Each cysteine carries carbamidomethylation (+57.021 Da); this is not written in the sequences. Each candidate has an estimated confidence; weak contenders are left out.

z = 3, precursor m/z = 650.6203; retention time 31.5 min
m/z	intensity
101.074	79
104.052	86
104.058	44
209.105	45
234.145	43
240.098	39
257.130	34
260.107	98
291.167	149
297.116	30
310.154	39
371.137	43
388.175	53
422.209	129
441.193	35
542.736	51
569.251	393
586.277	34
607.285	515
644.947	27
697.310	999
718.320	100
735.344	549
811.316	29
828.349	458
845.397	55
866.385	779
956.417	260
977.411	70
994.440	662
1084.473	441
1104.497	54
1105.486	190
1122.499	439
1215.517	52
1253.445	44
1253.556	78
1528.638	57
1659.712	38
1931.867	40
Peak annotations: {"y2 +SK": 234.145, "y3 +G": 291.167, "y4 +M": 422.209, "y6 +GQ": 607.285, "y7 +Q": 735.344, "y8 +M": 866.385, "y9 +Q": 994.440, "y10 +Q": 1122.499, "y11 +M": 1253.556, "b2 +HA": 209.105, "b3 +T": 310.154, "b4 +M": 441.193, "b5 +Q": 569.251, "b6 +Q": 697.310, "b7 +M": 828.349, "b8 +Q": 956.417, "b9 +Q": 1084.473, "b9(2+)": 542.736, "b10 +M": 1215.517, "b13 +QGQ": 1528.638, "b14 +M": 1659.712, "y7-NH3": 718.320, "y9-NH3": 977.411, "y10-H2O": 1104.497, "y10-NH3": 1105.486, "b7-NH3": 811.316, "precursor-NH3(3+)": 644.947, "int MQ": 260.107, "imm M": 104.052}
Leading candidate: HATMQQMQQMQGQMGSK (confidence 0.99)
Modified residues: none | Chemical formula: C76H128N26O26S4 | Monoisotopic mass: 1948.8376 Da | Explained intensity: 93% | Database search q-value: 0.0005 | Source protein: 2S albumin storage protein (Mat5-A, Q39795) | Residues: 91-107 | Protein's organism: Gossypium hirsutum | Measured neutral mass: 1948.839 Da

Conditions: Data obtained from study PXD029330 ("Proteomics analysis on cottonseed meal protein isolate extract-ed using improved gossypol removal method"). The sample comes from Gossypium hirsutum. The sample: material: cottonseed meal protein isolate; treatment: gossypol removal (phosphoric acid in ethanol). Proteins were digested with trypsin. What were the spectra measured on? TripleTOF 6600.